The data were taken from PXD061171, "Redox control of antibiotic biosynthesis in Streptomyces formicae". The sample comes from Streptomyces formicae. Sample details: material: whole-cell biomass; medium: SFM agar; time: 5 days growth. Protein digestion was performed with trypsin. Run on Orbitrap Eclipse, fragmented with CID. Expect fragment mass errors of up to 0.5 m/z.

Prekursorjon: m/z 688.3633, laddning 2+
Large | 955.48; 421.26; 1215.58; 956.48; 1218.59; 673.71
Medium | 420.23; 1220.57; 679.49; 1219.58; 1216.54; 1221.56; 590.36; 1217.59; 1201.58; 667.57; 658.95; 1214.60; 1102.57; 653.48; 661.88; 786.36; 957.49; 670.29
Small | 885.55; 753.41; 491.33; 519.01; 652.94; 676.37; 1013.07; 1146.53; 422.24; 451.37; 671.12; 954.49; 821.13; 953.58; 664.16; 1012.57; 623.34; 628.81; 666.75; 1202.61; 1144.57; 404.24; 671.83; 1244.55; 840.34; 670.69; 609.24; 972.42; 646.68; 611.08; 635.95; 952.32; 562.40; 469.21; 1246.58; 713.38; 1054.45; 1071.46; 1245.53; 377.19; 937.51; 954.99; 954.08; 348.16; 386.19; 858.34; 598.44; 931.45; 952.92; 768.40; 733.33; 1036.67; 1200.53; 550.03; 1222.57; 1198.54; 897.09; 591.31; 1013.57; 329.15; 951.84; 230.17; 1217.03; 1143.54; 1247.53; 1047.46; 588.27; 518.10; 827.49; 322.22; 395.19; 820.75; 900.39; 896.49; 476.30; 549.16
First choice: [+304.2071]-DAVYSDFVR
Conf.: 99%
Competing matches: none close
Mods: a TMTpro tag on the N-terminus; Chemical formula: C56[13C]7H95N13[15N]2O19; Monoisotopic mass: 1374.7104 Da; Error: +1.2 ppm; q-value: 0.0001; Protein: Carbamoyltransferase (KY5_7630, A0A291QM68); Taxon: Streptomyces formicae; Neutral mass: 1374.712 Da
Identified fragments: 404.24 [y3-NH3], 420.23 [b1], 421.26 [y3], 422.24 [y3 M+1], 491.33 [b2], 562.40 [a3], 590.36 [b3], 591.31 [b3 M+1], 623.34 [y5], 679.49 [parent-H2O++], 753.41 [b4], 768.40 [y6-H2O], 786.36 [y6], 885.55 [y7], 937.51 [b6-H2O], 955.48 [b6], 956.48 [y8], 957.49 [y8 M+1], 1102.57 [b7], 1201.58 [b8], 1202.61 [b8 M+1]